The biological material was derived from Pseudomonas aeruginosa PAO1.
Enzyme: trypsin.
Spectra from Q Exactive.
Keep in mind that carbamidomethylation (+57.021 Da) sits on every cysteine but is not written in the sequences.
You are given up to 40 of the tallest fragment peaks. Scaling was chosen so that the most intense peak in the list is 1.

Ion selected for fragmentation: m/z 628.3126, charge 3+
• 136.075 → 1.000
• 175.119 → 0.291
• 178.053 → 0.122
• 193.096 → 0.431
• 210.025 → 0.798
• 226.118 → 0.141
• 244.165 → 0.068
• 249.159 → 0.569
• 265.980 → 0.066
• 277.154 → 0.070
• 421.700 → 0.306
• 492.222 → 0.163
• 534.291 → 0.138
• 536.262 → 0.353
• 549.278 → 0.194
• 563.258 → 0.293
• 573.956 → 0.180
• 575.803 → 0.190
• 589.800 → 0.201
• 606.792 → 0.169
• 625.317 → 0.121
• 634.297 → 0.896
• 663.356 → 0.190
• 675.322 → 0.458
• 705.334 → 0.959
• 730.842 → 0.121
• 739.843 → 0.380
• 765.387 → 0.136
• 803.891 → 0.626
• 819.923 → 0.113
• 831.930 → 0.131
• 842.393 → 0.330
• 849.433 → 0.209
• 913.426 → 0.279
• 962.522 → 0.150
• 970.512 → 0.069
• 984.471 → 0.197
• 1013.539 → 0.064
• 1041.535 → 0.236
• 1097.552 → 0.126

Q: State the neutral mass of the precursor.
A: 1881.916 Da = 3 × (m/z − 1.00728).

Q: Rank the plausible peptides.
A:
1. YLKEHDLAAHAAAMGER	99%

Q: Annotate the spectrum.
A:
175.12: y1
492.22: y4
563.26: y5
634.30: y6
705.33: y7
842.39: y8
421.70: y8++
913.43: y9
984.47: y10
1097.55: y11
549.28: y11++
606.79: y12++
675.32: y13++
739.84: y14++
803.89: y15++
536.26: y15+++
573.96: y16+++
277.15: b2
534.29: b4
1041.54: b9
589.80: b10++
625.32: b11++
730.84: y14-H2O++
249.16: a2
1013.54: a9
136.08: Y immonium